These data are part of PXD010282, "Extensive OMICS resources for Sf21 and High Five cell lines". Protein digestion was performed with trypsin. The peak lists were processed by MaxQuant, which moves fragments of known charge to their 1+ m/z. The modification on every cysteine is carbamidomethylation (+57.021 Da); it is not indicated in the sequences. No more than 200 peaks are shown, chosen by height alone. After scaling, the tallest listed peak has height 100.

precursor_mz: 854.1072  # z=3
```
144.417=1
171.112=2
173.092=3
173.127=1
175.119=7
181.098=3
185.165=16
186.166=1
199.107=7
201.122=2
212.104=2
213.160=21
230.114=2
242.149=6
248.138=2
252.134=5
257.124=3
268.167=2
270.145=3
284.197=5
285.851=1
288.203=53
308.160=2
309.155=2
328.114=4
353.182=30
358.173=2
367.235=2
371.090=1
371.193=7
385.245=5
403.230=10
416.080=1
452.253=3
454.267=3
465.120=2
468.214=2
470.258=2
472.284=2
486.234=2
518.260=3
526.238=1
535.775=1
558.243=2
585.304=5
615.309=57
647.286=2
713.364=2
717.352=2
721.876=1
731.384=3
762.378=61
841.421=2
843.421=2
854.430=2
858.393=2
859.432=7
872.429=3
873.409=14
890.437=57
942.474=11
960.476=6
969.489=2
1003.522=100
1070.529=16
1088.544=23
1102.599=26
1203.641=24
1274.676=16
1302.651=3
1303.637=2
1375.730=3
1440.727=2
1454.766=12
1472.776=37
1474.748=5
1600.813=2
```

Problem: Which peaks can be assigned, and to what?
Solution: y1+ 175.119 | y2+ 288.203 | y3+ 403.230 | y4+ 518.260 | y5+ 615.309 | y5++ 308.160 | y6+ 762.378 | y7+ 890.437 | y8+ 1003.522 | y9+ 1102.599 | y10+ 1203.641 | y11+ 1274.676 | y12+ 1375.730 | y13+ 1472.776 | b2+ 213.160 | b3+ 284.197 | b4+ 385.245 | b7+ 731.384 | b8+ 859.432 | b9+ 960.476 | b10+ 1088.544 | y7-H2O+ 872.429 | y7-NH3+ 873.409 | y13-H2O+ 1454.766 | b4-H2O+ 367.235 | b5-H2O+ 454.267 | b6-H2O+ 585.304 | b7-H2O+ 713.364 | b8-H2O+ 841.421 | b9-H2O+ 942.474 | b10-H2O+ 1070.529 | b14-H2O+ 1440.727 | a2+ 185.165 | int PT-CO 171.112 | int AT 173.092 | int TV-CO 173.127 | int PT-H2O 181.098 | int PT 199.107 | int TV 201.122 | int QT-H2O 212.104 | int QT 230.114 | int LQ 242.149 | int PTA-H2O 252.134 | int QQ 257.124 | int PTA 270.145 | int PDD 328.114 | int QQT 358.173 | int PTAT 371.193 | int PTATV 470.258 | int QQTQ 486.234 | a2+ iso1 186.166

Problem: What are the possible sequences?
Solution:
1. VLATSMQQTQPTATVLQFPDDIR: 0.99